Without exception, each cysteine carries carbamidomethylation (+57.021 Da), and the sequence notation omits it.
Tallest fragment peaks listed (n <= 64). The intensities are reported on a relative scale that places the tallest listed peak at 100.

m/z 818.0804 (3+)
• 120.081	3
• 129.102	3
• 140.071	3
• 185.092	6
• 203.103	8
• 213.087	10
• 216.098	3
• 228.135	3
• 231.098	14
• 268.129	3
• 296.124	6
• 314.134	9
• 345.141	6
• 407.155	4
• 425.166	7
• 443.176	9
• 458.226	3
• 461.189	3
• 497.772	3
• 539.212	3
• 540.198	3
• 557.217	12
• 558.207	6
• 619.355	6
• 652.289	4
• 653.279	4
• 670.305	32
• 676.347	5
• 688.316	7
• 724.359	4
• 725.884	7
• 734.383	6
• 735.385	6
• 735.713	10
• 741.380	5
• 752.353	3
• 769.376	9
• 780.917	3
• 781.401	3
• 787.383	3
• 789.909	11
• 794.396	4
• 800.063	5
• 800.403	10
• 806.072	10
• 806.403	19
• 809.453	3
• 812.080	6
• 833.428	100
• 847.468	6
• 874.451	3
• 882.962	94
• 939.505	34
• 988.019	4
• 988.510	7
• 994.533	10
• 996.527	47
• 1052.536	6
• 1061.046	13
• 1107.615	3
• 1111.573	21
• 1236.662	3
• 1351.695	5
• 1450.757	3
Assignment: ETTENLVSQVDEIFIDSAWKK
Estimated confidence: near certain
Theoretical neutral mass: 2451.2169 Da | Precursor error: +1.0 ppm | Matched intensity: 81% | Measured neutral mass: 2451.219 Da | Residues whose order the peaks leave open: E1-T2, S17-K21
Fragment ions: 833.428 (y14++), 882.962 (y15++), 996.527 (y17++), 939.505 (y16++), 670.305 (b6-H2O), 1111.573 (y19++), 231.098 (b2), 1061.046 (y18++), 557.217 (b5-H2O), 789.909 (y13++), 213.087 (b2-H2O), 994.533 (y8), 443.176 (b4-H2O), 314.134 (b3-H2O), 769.376 (b7-H2O), 203.103 (a2), 725.884 (y12++), 688.316 (b6), 619.355 (y5), 1052.536 (y18-NH3++), 345.141 (internal TEN), 734.383 (y6), 558.207 (b5-NH3), 812.080 (parent-H2O+++), 847.468 (y7), 676.347 (y11++), 741.380 (y19+++), 1351.695 (y11), 988.019 (y17-NH3++), 1107.615 (y9), 781.401 (y13-NH3++), 787.383 (b7), 497.772 (y8++), 874.451 (y15-NH3++), 458.226 (internal TENL), 461.189 (b4), 1450.757 (y12), 129.102 (y1-H2O), 228.135 (internal NL), 120.081 (F immonium), 1236.662 (y10), 216.098 (internal SQ)

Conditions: Conditions of this sample: run type: standard. Fragmentation was done with HCD. Sample: chemically synthesised peptides.